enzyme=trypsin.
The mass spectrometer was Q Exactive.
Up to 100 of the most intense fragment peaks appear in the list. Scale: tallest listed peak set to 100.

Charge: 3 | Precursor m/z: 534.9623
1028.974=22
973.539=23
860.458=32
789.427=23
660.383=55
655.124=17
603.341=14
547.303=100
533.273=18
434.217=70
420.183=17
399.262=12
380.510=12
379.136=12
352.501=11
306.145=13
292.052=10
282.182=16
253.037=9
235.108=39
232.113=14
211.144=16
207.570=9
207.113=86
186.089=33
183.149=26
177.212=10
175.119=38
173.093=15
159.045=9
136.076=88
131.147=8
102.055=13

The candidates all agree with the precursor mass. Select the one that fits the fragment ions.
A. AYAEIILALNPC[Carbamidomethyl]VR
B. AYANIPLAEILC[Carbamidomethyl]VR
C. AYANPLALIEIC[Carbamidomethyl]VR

The answer is B, AYANIPLAEILC[Carbamidomethyl]VR.

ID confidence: 99%
Fragment assignments:
102.055,imm. E
136.076,imm. Y
175.119,y1
183.149,internal-IP-CO
186.089,internal-AN
207.113,a2
211.144,internal-IP
235.108,b2
282.182,internal-PLA
306.145,b3
420.183,b4
434.217,y3
533.273,b5
547.303,y4
660.383,y5
789.427,y6
860.458,y7
973.539,y8